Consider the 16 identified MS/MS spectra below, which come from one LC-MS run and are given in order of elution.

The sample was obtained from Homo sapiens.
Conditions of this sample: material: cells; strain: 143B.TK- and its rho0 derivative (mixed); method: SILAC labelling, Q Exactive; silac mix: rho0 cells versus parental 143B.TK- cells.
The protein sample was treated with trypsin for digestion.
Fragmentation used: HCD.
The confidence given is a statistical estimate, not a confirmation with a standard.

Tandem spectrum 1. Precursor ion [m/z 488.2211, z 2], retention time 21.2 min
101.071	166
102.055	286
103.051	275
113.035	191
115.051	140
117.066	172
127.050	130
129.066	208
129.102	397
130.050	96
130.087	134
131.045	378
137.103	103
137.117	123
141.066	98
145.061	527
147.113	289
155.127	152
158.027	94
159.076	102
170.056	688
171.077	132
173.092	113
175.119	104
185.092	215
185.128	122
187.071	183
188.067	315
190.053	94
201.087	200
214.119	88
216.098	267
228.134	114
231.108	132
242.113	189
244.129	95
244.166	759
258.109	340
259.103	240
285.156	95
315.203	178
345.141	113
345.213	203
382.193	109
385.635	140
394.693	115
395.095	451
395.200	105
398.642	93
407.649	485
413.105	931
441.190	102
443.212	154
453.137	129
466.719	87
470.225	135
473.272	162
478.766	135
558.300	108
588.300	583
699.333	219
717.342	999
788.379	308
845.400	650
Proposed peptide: [+43.0058]-SGAEDQTPK (prob. 99%)
Elemental formula: C38H62N12O18 | Error: -2.9 ppm | Measured neutral mass: 974.428 Da
Fragment matches:
| m/z | ion |
|---|---|
| 101.071 | Imm-Q |
| 102.055 | Imm-E |
| 103.051 | a1 |
| 129.066 | int. GA |
| 129.102 | y1-H2O |
| 130.087 | y1-NH3 |
| 131.045 | b1 |
| 147.113 | y1 |
| 170.056 | b2-H2O |
| 173.092 | int. AE-CO |
| 188.067 | b2 |
| 201.087 | int. AE |
| 228.134 | y4-H2O^2+ |
| 231.108 | a3 |
| 244.166 | y2 |
| 258.109 | int. GAE |
| 259.103 | b3 |
| 345.141 | int. DQT |
| 345.213 | y3 |
| 394.693 | y7^2+ |
| 473.272 | y4 |
| 588.300 | y5 |
| 699.333 | y6-H2O |
| 717.342 | y6 |
| 788.379 | y7 |
| 845.400 | y8 |

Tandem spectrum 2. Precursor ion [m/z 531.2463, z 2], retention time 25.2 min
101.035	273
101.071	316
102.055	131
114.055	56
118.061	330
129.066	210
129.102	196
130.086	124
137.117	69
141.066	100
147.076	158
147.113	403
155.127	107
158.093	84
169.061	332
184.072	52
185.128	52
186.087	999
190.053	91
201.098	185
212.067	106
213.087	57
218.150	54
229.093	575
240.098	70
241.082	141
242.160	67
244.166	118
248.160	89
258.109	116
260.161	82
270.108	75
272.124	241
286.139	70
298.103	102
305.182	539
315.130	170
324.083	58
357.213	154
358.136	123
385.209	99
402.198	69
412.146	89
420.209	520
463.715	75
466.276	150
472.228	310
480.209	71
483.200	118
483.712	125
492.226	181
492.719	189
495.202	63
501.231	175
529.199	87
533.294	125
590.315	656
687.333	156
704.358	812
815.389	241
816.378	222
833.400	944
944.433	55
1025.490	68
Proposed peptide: [+43.0058]-GQENGLDGTK (prob. 99%)
Elemental formula: C41H68N14O19 | Error: -0.4 ppm | Measured neutral mass: 1060.478 Da
Fragment matches:
| m/z | ion |
|---|---|
| 101.035 | b1 |
| 101.071 | Imm-Q |
| 102.055 | Imm-E |
| 129.102 | y1-H2O |
| 130.086 | y1-NH3 |
| 147.113 | y1 |
| 201.098 | a2 |
| 212.067 | b2-NH3 |
| 229.093 | b2 |
| 240.098 | int. QE-H2O |
| 248.160 | y2 |
| 258.109 | int. QE |
| 286.139 | int. GLD |
| 305.182 | y3 |
| 358.136 | b3 |
| 402.198 | y4-H2O |
| 420.209 | y4 |
| 472.228 | y9-H2O^2+ |
| 529.199 | b5 |
| 533.294 | y5 |
| 590.315 | y6 |
| 687.333 | y7-NH3 |
| 704.358 | y7 |
| 815.389 | y8-H2O |
| 816.378 | y8-NH3 |
| 833.400 | y8 |
| 944.433 | y9-NH3 |

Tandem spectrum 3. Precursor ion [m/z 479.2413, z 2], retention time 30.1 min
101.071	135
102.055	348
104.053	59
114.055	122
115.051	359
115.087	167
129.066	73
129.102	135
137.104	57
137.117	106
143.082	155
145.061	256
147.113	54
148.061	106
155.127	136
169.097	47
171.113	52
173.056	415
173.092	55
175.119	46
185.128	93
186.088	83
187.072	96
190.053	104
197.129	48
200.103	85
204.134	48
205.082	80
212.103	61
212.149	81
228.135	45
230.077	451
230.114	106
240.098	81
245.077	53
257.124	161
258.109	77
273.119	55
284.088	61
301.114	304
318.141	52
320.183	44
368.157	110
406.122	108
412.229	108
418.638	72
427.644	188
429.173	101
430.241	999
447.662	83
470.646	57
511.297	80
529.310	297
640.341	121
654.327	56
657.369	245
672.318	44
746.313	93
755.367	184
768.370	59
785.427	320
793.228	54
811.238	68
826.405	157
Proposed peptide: [+43.0058]-EGAQVPTGR (prob. 99%)
Elemental formula: C38H64N14O15 | Error: +0.5 ppm | Measured neutral mass: 956.468 Da
Fragment matches:
| m/z | ion |
|---|---|
| 101.071 | Imm-Q |
| 102.055 | Imm-E |
| 129.066 | int. GA |
| 145.061 | a1 |
| 173.056 | b1 |
| 175.119 | y1 |
| 197.129 | int. VP |
| 200.103 | int. AQ |
| 228.135 | int. QV |
| 230.077 | b2 |
| 257.124 | int. GAQ |
| 273.119 | a3 |
| 301.114 | b3 |
| 320.183 | y6-H2O^2+ |
| 412.229 | y4-H2O |
| 429.173 | b4 |
| 430.241 | y4 |
| 511.297 | y5-H2O |
| 529.310 | y5 |
| 640.341 | y6-NH3 |
| 657.369 | y6 |
| 785.427 | y8 |

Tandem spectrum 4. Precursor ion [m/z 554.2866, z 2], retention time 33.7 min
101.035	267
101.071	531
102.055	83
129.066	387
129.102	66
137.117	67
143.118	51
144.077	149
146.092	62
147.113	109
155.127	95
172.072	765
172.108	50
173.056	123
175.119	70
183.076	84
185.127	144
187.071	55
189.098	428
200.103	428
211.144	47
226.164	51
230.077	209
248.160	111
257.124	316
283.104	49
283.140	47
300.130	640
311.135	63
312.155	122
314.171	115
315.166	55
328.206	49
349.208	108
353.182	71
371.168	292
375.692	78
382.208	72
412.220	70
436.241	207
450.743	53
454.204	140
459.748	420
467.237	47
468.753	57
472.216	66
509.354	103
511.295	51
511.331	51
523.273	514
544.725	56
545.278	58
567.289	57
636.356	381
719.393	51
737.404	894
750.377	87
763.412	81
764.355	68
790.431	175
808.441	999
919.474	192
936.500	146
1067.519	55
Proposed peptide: [+43.0058]-GAQATLSSTTK (prob. 99%)
Elemental formula: C44H78N14O19 | Error: +1.7 ppm | Measured neutral mass: 1106.559 Da
Fragment matches:
| m/z | ion |
|---|---|
| 101.035 | b1 |
| 101.071 | Imm-Q |
| 129.102 | y1-H2O |
| 144.077 | a2 |
| 147.113 | y1 |
| 172.072 | b2 |
| 172.108 | int. AQ-CO |
| 200.103 | int. AQ |
| 248.160 | y2 |
| 283.104 | b3-NH3 |
| 300.130 | b3 |
| 349.208 | y3 |
| 371.168 | b4 |
| 436.241 | y4 |
| 454.204 | b5-H2O |
| 459.748 | y9-H2O^2+ |
| 468.753 | y9^2+ |
| 472.216 | b5 |
| 523.273 | y5 |
| 545.278 | prec-H2O^2+ |
| 567.289 | b6-H2O |
| 636.356 | y6 |
| 719.393 | y7-H2O |
| 737.404 | y7 |
| 790.431 | y8-H2O |
| 808.441 | y8 |
| 919.474 | y9-NH3 |
| 936.500 | y9 |

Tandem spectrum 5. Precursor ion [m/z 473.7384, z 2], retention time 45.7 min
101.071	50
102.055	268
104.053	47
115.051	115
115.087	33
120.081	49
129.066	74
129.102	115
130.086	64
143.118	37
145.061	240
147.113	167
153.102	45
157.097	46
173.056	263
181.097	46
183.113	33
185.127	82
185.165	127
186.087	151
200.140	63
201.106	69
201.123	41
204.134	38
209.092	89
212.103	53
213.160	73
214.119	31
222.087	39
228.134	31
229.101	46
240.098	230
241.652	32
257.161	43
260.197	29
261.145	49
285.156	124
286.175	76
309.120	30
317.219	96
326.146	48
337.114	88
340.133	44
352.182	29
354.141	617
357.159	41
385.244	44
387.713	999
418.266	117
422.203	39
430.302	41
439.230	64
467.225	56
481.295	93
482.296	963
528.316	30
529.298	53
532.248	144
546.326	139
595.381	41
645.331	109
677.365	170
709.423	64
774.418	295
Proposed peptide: [+43.0058]-EPMQTGIK (prob. 99%)
Elemental formula: C39H67N11O14S | Error: +3.5 ppm | Measured neutral mass: 945.462 Da
Fragment matches:
| m/z | ion |
|---|---|
| 101.071 | Imm-Q |
| 102.055 | Imm-E |
| 104.053 | Imm-M |
| 129.102 | y1-H2O |
| 130.086 | y1-NH3 |
| 145.061 | a1 |
| 147.113 | y1 |
| 173.056 | b1 |
| 201.123 | y4-NH3^2+ |
| 260.197 | y2 |
| 317.219 | y3 |
| 357.159 | int. PMQ |
| 387.713 | y7^2+ |
| 418.266 | y4 |
| 528.316 | y5-H2O |
| 529.298 | y5-NH3 |
| 546.326 | y5 |
| 677.365 | y6 |
| 774.418 | y7 |

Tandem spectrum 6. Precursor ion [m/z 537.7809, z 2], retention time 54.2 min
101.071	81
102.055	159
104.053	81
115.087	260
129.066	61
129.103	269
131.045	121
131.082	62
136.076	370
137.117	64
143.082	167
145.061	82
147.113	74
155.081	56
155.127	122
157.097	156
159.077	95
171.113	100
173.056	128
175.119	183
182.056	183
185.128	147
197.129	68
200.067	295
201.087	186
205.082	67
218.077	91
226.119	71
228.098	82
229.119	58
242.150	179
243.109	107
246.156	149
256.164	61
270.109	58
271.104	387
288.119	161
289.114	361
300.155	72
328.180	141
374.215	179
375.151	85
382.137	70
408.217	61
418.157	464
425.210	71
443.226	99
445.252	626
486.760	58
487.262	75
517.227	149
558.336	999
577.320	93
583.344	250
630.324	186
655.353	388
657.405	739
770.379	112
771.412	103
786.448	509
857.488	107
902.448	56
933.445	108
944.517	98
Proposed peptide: [+43.0058]-SSAEVIAQAR (prob. 99%)
Elemental formula: C43H75N15O17 | Error: +0.7 ppm | Measured neutral mass: 1073.547 Da
Fragment matches:
| m/z | ion |
|---|---|
| 101.071 | Imm-Q |
| 102.055 | Imm-E |
| 131.045 | b1 |
| 131.082 | int. SA-CO |
| 159.077 | int. SA |
| 175.119 | y1 |
| 185.128 | int. IA |
| 200.067 | b2-H2O |
| 201.087 | int. AE |
| 218.077 | b2 |
| 229.119 | int. EV |
| 246.156 | y2 |
| 270.109 | int. SAE-H2O |
| 271.104 | b3-H2O |
| 288.119 | int. SAE |
| 289.114 | b3 |
| 300.155 | int. AEV |
| 374.215 | y3 |
| 418.157 | b4 |
| 445.252 | y4 |
| 517.227 | b5 |
| 558.336 | y5 |
| 657.405 | y6 |
| 786.448 | y7 |
| 857.488 | y8 |
| 944.517 | y9 |

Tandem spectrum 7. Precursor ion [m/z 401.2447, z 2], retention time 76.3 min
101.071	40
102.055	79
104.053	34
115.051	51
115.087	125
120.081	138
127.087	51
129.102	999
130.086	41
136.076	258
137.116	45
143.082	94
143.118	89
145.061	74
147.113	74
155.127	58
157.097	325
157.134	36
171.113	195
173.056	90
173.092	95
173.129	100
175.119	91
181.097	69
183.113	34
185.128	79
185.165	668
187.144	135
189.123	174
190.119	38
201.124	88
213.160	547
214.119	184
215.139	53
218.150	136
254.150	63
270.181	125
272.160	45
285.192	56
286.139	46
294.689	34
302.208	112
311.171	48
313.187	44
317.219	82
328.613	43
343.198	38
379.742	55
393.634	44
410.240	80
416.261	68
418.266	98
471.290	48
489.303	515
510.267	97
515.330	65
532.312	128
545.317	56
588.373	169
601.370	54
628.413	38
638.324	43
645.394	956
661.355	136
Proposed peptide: [+43.0058]-LGVATVAK (prob. 99%)
Elemental formula: C35H64N10O11 | Error: -0.9 ppm | Measured neutral mass: 800.475 Da
Fragment matches:
| m/z | ion |
|---|---|
| 129.102 | a1 |
| 130.086 | y1-NH3 |
| 143.118 | int. VA-CO |
| 147.113 | y1 |
| 157.097 | b1 |
| 171.113 | int. VA |
| 173.092 | int. AT |
| 201.124 | y2-NH3 |
| 214.119 | b2 |
| 218.150 | y2 |
| 254.150 | int. VAT-H2O |
| 272.160 | int. VAT |
| 285.192 | a3 |
| 294.689 | y6^2+ |
| 313.187 | b3 |
| 317.219 | y3 |
| 343.198 | int. ATVA |
| 418.266 | y4 |
| 471.290 | y5-H2O |
| 489.303 | y5 |
| 588.373 | y6 |
| 645.394 | y7 |

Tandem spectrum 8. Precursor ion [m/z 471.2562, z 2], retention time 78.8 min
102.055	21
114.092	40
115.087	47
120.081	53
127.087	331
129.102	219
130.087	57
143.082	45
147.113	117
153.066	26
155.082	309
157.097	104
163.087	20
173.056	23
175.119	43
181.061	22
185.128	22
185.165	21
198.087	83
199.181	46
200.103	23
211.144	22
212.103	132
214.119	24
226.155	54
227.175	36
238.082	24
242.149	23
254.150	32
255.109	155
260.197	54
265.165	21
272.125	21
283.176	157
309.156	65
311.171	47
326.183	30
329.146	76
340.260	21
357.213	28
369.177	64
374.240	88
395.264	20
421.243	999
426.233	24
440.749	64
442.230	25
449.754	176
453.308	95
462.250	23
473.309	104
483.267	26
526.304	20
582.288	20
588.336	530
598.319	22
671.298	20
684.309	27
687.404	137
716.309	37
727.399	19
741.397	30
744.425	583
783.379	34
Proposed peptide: [+43.0058]-GPGVDVNLK (prob. 99%)
Elemental formula: C40H68N12O14 | Error: +0.1 ppm | Measured neutral mass: 940.498 Da
Fragment matches:
| m/z | ion |
|---|---|
| 127.087 | int. PG-CO |
| 129.102 | y1-H2O |
| 130.087 | y1-NH3 |
| 147.113 | y1 |
| 155.082 | int. PG |
| 157.097 | int. GV |
| 198.087 | b2 |
| 214.119 | int. VN |
| 254.150 | int. PGV |
| 255.109 | b3 |
| 260.197 | y2 |
| 272.125 | int. GVD |
| 329.146 | int. DVN |
| 357.213 | y3-NH3 |
| 369.177 | int. PGVD |
| 374.240 | y3 |
| 421.243 | y8^2+ |
| 442.230 | int. DVNL |
| 462.250 | prec-H2O^2+ |
| 473.309 | y4 |
| 582.288 | int. PGVDVN |
| 588.336 | y5 |
| 687.404 | y6 |
| 727.399 | y7-NH3 |
| 744.425 | y7 |

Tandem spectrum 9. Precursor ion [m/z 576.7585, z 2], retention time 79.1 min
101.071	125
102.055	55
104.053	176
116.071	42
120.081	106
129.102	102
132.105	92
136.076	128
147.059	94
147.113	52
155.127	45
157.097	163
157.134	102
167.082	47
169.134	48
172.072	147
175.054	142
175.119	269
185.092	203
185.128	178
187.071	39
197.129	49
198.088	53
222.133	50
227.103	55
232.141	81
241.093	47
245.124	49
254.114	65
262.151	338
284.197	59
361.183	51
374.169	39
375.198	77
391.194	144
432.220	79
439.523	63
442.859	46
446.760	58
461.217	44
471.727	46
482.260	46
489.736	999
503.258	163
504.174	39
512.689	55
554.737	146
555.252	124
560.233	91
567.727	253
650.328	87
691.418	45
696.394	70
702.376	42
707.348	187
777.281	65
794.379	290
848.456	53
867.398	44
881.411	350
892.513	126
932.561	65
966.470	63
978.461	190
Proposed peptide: [+43.0058]-MPSSGFAAEGR (prob. 99%)
Elemental formula: C47H73N15O17S | Error: -0.4 ppm | Measured neutral mass: 1151.502 Da
Fragment matches:
| m/z | ion |
|---|---|
| 102.055 | Imm-E |
| 104.053 | Imm-M |
| 120.081 | Imm-F |
| 147.059 | a1 |
| 157.097 | int. PS-CO |
| 167.082 | int. PS-H2O |
| 175.054 | b1 |
| 175.119 | y1 |
| 185.092 | int. PS |
| 187.071 | int. EG |
| 232.141 | y2 |
| 361.183 | y3 |
| 432.220 | y4 |
| 489.736 | y10^2+ |
| 503.258 | y5 |
| 650.328 | y6 |
| 707.348 | y7 |
| 794.379 | y8 |
| 881.411 | y9 |
| 978.461 | y10 |

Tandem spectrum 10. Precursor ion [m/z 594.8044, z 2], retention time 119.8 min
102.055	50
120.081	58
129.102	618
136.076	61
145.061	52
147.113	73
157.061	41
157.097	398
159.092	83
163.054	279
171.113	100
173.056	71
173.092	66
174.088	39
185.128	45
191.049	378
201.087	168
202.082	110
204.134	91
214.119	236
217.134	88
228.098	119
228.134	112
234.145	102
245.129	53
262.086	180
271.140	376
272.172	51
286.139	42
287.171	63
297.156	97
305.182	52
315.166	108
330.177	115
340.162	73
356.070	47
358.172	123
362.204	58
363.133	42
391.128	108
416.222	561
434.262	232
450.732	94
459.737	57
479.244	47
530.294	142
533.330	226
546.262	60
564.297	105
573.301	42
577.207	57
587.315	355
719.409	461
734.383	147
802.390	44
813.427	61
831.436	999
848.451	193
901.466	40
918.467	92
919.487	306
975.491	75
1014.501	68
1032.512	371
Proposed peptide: [+43.0058]-LGGSPFGPAGTGK (prob. 99%)
Elemental formula: C52H81N15O17 | Error: +0.6 ppm | Measured neutral mass: 1187.594 Da
Fragment matches:
| m/z | ion |
|---|---|
| 120.081 | Imm-F |
| 129.102 | a1 |
| 145.061 | int. GS |
| 147.113 | y1 |
| 157.097 | b1 |
| 202.082 | int. GGS |
| 204.134 | y2 |
| 214.119 | b2 |
| 217.134 | int. PF-CO |
| 245.129 | int. PF |
| 271.140 | b3 |
| 287.171 | y3-H2O |
| 305.182 | y3 |
| 330.177 | a4 |
| 340.162 | b4-H2O |
| 358.172 | b4 |
| 362.204 | y4 |
| 416.222 | y9^2+ |
| 450.732 | y10-H2O^2+ |
| 459.737 | y10^2+ |
| 479.244 | y11-H2O^2+ |
| 530.294 | y6 |
| 587.315 | y7 |
| 734.383 | y8 |
| 813.427 | y9-H2O |
| 831.436 | y9 |
| 918.467 | y10 |
| 975.491 | y11 |
| 1014.501 | y12-H2O |
| 1032.512 | y12 |

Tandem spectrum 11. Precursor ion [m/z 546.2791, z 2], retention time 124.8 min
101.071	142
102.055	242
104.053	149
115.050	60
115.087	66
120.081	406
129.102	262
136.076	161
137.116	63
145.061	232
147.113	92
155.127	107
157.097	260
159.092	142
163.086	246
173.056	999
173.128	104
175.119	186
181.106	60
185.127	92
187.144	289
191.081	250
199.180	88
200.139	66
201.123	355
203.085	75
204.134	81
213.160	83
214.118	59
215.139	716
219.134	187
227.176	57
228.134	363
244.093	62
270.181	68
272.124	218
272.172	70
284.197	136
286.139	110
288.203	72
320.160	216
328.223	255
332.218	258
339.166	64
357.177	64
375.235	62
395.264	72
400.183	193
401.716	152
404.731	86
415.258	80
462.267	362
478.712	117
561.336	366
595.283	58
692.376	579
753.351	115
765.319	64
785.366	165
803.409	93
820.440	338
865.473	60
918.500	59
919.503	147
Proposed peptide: [+43.0058]-EVQMVSSLR (prob. 99%)
Elemental formula: C44H78N14O16S | Error: -0.4 ppm | Measured neutral mass: 1090.544 Da
Fragment matches:
| m/z | ion |
|---|---|
| 101.071 | Imm-Q |
| 102.055 | Imm-E |
| 104.053 | Imm-M |
| 145.061 | a1 |
| 173.056 | b1 |
| 175.119 | y1 |
| 272.124 | b2 |
| 288.203 | y2 |
| 375.235 | y3 |
| 400.183 | b3 |
| 401.716 | y7-H2O^2+ |
| 462.267 | y4 |
| 561.336 | y5 |
| 692.376 | y6 |
| 803.409 | y7-NH3 |
| 820.440 | y7 |
| 919.503 | y8 |

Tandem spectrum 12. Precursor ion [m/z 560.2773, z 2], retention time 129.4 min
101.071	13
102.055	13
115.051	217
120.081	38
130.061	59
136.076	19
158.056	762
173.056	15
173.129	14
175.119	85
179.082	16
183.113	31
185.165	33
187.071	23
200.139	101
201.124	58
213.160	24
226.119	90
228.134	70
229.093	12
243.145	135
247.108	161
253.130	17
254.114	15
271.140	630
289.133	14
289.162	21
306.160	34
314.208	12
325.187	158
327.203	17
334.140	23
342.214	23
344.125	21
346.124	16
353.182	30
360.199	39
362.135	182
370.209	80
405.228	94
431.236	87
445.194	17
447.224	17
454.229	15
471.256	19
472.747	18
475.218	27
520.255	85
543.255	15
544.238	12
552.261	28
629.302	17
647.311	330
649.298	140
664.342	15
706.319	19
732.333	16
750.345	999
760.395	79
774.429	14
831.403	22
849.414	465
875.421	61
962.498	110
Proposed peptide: [+43.0058]-NLVTEDVMR (prob. 99%)
Elemental formula: C45H78N14O17S | Error: +0.9 ppm | Measured neutral mass: 1118.540 Da
Fragment matches:
| m/z | ion |
|---|---|
| 102.055 | Imm-E |
| 130.061 | a1 |
| 158.056 | b1 |
| 173.129 | int. VT-CO |
| 175.119 | y1 |
| 183.113 | int. VT-H2O |
| 185.165 | int. LV-CO |
| 201.124 | int. VT |
| 213.160 | int. LV |
| 243.145 | a2 |
| 253.130 | b2-H2O |
| 254.114 | b2-NH3 |
| 271.140 | b2 |
| 289.133 | y2-NH3 |
| 306.160 | y2 |
| 314.208 | int. LVT |
| 342.214 | a3 |
| 346.124 | int. TED |
| 353.182 | b3-NH3 |
| 370.209 | b3 |
| 405.228 | y3 |
| 445.194 | int. VTED |
| 454.229 | b4-NH3 |
| 471.256 | b4 |
| 472.747 | y8-H2O^2+ |
| 520.255 | y4 |
| 649.298 | y5 |
| 732.333 | y6-H2O |
| 750.345 | y6 |
| 831.403 | y7-H2O |
| 849.414 | y7 |
| 962.498 | y8 |

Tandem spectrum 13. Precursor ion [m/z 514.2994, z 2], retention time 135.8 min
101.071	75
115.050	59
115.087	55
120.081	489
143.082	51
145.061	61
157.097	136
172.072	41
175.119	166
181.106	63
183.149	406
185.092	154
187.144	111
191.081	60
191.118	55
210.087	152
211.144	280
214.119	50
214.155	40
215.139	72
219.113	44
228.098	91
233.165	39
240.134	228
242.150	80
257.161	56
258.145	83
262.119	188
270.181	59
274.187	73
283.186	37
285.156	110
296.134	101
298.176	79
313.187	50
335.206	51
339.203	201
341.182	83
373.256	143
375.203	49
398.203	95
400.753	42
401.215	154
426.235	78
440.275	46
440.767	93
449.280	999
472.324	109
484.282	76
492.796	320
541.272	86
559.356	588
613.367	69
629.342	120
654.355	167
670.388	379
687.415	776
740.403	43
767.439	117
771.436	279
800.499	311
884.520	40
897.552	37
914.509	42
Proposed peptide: [+43.0058]-SPLQSVVVR (prob. 99%)
Elemental formula: C44H78N14O14 | Error: +2.0 ppm | Measured neutral mass: 1026.584 Da
Fragment matches:
| m/z | ion |
|---|---|
| 101.071 | Imm-Q |
| 175.119 | y1 |
| 183.149 | int. PL-CO |
| 210.087 | b2-H2O |
| 211.144 | int. PL |
| 214.155 | int. LQ-CO |
| 228.098 | b2 |
| 242.150 | int. LQ |
| 257.161 | y2-NH3 |
| 274.187 | y2 |
| 313.187 | a3 |
| 335.206 | y6-H2O^2+ |
| 339.203 | int. PLQ |
| 341.182 | b3 |
| 373.256 | y3 |
| 400.753 | y7^2+ |
| 426.235 | int. PLQS |
| 440.275 | y8-H2O^2+ |
| 440.767 | y8-NH3^2+ |
| 449.280 | y8^2+ |
| 472.324 | y4 |
| 559.356 | y5 |
| 670.388 | y6-NH3 |
| 687.415 | y6 |
| 800.499 | y7 |
| 897.552 | y8 |

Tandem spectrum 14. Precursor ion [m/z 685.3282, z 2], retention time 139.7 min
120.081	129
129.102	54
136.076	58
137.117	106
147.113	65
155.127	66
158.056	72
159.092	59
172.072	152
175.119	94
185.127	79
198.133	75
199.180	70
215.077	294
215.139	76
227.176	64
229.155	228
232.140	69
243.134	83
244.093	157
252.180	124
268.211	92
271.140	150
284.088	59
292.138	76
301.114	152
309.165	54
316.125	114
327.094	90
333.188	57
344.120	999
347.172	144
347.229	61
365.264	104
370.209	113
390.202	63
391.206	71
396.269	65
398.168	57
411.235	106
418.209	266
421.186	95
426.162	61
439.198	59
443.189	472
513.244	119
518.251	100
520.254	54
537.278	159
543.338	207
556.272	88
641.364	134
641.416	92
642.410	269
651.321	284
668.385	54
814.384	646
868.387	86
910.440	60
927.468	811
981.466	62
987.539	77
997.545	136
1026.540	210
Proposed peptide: [+43.0058]-GNEVLYNGFTGR (prob. 99%)
Elemental formula: C59H88N18O20 | Error: -0.3 ppm | Measured neutral mass: 1368.642 Da
Fragment matches:
| m/z | ion |
|---|---|
| 120.081 | Imm-F |
| 136.076 | Imm-Y |
| 172.072 | int. NG |
| 175.119 | y1 |
| 215.077 | b2 |
| 232.140 | y2 |
| 244.093 | int. NE |
| 316.125 | a3 |
| 327.094 | b3-NH3 |
| 333.188 | y3 |
| 344.120 | b3 |
| 426.162 | b4-NH3 |
| 443.189 | b4 |
| 520.254 | y5-NH3 |
| 537.278 | y5 |
| 556.272 | b5 |
| 651.321 | y6 |
| 814.384 | y7 |
| 910.440 | y8-NH3 |
| 927.468 | y8 |
| 1026.540 | y9 |

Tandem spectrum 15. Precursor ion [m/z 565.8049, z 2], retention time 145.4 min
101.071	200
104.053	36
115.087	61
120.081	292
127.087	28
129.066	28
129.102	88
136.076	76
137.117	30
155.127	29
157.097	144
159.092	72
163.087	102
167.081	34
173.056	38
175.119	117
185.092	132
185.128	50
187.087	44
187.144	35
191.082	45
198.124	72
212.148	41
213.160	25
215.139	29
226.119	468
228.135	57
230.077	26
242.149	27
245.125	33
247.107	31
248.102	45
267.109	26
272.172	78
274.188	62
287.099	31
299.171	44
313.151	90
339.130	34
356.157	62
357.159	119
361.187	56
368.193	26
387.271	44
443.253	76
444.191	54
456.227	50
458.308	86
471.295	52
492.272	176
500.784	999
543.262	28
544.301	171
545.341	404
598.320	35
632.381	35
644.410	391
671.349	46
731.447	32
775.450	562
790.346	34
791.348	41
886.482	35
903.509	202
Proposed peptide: [+43.0058]-SPQMVSAIVR (prob. 99%)
Elemental formula: C47H83N15O15S | Error: +3.4 ppm | Measured neutral mass: 1129.595 Da
Fragment matches:
| m/z | ion |
|---|---|
| 101.071 | Imm-Q |
| 104.053 | Imm-M |
| 175.119 | y1 |
| 185.128 | int. AI |
| 198.124 | int. PQ-CO |
| 213.160 | int. IV |
| 226.119 | int. PQ |
| 274.188 | y2 |
| 339.130 | b3-NH3 |
| 356.157 | b3 |
| 357.159 | int. PQM |
| 387.271 | y3 |
| 443.253 | y8-H2O^2+ |
| 456.227 | int. PQMV |
| 458.308 | y4 |
| 492.272 | y9-NH3^2+ |
| 500.784 | y9^2+ |
| 543.262 | int. PQMVS |
| 545.341 | y5 |
| 644.410 | y6 |
| 775.450 | y7 |
| 886.482 | y8-NH3 |
| 903.509 | y8 |

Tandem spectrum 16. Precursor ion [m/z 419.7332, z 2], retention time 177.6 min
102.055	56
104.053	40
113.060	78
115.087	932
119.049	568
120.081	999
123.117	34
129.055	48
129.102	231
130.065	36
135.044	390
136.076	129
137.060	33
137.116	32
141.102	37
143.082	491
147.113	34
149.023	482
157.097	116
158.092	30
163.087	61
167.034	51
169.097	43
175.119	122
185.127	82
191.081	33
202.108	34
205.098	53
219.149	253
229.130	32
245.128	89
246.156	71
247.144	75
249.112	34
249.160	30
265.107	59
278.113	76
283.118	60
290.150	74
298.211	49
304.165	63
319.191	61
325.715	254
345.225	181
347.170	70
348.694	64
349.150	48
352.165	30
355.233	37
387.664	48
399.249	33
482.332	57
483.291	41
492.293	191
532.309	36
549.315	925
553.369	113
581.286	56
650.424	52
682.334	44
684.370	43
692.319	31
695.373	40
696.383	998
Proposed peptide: [+43.0058]-VFGFVAR (prob. 99%)
Elemental formula: C40H59N11O9 | Error: +2.5 ppm | Measured neutral mass: 837.452 Da
Fragment matches:
| m/z | ion |
|---|---|
| 115.087 | a1 |
| 120.081 | Imm-F |
| 143.082 | b1 |
| 158.092 | y1-NH3 |
| 175.119 | y1 |
| 205.098 | int. FG |
| 219.149 | int. FV-CO |
| 229.130 | y2-NH3 |
| 246.156 | y2 |
| 247.144 | int. FV |
| 290.150 | b2 |
| 304.165 | int. GFV |
| 345.225 | y3 |
| 347.170 | b3 |
| 348.694 | y6^2+ |
| 352.165 | int. FGF |
| 492.293 | y4 |
| 549.315 | y5 |
| 696.383 | y6 |